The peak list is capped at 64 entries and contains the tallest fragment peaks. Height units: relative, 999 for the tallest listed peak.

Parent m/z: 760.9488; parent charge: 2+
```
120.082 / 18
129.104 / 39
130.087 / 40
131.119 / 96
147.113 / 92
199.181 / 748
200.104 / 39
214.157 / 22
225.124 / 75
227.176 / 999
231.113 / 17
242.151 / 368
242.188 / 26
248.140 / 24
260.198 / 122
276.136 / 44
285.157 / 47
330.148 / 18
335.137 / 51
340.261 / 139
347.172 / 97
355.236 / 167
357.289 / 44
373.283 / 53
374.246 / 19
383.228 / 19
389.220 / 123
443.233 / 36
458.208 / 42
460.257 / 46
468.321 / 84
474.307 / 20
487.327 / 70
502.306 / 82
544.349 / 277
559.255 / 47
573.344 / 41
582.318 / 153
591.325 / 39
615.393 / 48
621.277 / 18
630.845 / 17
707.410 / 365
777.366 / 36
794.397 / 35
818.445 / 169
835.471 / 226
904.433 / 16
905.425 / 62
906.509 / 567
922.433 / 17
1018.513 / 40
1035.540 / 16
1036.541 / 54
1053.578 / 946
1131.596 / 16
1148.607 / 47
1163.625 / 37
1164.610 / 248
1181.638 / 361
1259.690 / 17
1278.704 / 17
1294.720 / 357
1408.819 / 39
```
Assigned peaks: immonium F at 120.082; y1-H2O+ at 129.104; y1-NH3+ at 130.087; y1+ at 147.113; a2+ at 199.181; internal AQ at 200.104; internal LQ-CO at 214.157; b2+ at 227.176; internal LQ at 242.151; y2-H2O+ at 242.188; internal QF-CO at 248.140; y2+ at 260.198; internal QF at 276.136; internal GNI at 285.157; internal YGN at 335.137; b3+ at 340.261; internal QFA at 347.172; internal LLQ at 355.236; y3+ at 373.283; internal LQF at 389.220; internal LQFA at 460.257; b4+ at 468.321; y4+ at 487.327; internal LLQF at 502.306; y5+ at 544.349; y10++ at 591.325; b5+ at 615.393; y6+ at 707.410; y7-NH3+ at 818.445; y7+ at 835.471; y8+ at 906.509; y9+ at 1053.578; b10-NH3+ at 1131.596; b10+ at 1148.607; y10-NH3+ at 1164.610; y10+ at 1181.638; y11+ at 1294.720
Best match: ILLQFAQYGNILK
Confidence in the match: 99%
Formula: C73H117N17O18
Monoisotopic mass: 1519.8762 Da
Error: +4.5 ppm
Explained intensity: 87%
Backbone bonds with an ion: 11 of 12
Source protein: Nucleoporin NUP35 (NUP35, Q8NFH5)
Location: 189-201
Species: Homo sapiens
Observed mass: 1519.883 Da

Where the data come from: Biological source: Homo sapiens. Fragmentation was done with HCD.